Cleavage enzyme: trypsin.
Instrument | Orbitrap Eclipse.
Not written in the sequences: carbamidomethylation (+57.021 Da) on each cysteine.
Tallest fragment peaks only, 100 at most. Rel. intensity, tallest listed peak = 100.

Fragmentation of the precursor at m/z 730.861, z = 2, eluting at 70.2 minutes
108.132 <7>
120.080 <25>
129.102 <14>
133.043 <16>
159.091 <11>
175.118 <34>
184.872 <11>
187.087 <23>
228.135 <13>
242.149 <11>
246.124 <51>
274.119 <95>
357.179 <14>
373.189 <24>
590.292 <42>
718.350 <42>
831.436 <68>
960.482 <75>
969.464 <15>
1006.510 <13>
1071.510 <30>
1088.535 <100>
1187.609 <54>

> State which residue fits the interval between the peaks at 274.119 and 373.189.
The spacing of 99.070 matches valine (V), whose residue mass is 99.068.

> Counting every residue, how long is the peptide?
The peptide has 12 residues.

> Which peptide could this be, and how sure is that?
SWVQELQSVNDR
Assignment confidence: confident, 99%

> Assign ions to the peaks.
immonium W 159.091; y1 175.118; int VQ 228.135; int LQ 242.149; a2 246.124; b2 274.119; int VQE 357.179; b3 373.189; y5 590.292; y6 718.350; y7 831.436; y8 960.482; y9-NH3 1071.510; y9 1088.535; y10 1187.609